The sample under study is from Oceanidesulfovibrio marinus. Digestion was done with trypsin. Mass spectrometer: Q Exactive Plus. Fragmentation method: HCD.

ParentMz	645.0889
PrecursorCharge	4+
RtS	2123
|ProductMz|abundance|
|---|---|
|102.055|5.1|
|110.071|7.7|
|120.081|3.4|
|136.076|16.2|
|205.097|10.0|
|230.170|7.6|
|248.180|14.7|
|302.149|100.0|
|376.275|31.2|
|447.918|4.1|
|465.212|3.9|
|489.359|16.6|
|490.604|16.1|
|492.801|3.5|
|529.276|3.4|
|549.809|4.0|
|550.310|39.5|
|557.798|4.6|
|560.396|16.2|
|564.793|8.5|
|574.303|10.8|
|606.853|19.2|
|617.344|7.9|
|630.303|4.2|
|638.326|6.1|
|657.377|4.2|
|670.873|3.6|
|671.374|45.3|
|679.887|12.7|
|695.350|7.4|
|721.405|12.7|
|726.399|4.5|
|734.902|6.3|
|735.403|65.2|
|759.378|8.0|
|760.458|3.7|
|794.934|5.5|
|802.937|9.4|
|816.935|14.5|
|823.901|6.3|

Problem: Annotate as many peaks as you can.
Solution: 376.275 is y1, 489.359 is y2, 560.396 is y3, 760.458 is b5, 529.276 is b7(2+), 564.793 is b8(2+), 638.326 is b9(2+), 695.350 is b10(2+), 759.378 is b11(2+), 823.901 is b12(2+), 102.055 is immonium E, 110.071 is immonium H, 120.081 is immonium F, 230.170 is cleaved tag

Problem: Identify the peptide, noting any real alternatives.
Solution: [+229.1629]-QFAIAHC[+57.0215]AFNQEANGEALK[+229.1629] (0.99)

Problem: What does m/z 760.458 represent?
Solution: m/z 760.458 represents b5, namely the first 5 residues (QFAIA), charge 1+.

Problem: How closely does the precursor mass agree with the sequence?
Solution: The error is +2.1 ppm relative to the theoretical m/z of 645.0876.

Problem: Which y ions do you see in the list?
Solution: y1, y2 and y3.

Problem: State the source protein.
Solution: C4-dicarboxylate ABC transporter substrate-binding protein (DQK91_02430, A0A6P1ZLW4), residues 265 to 283.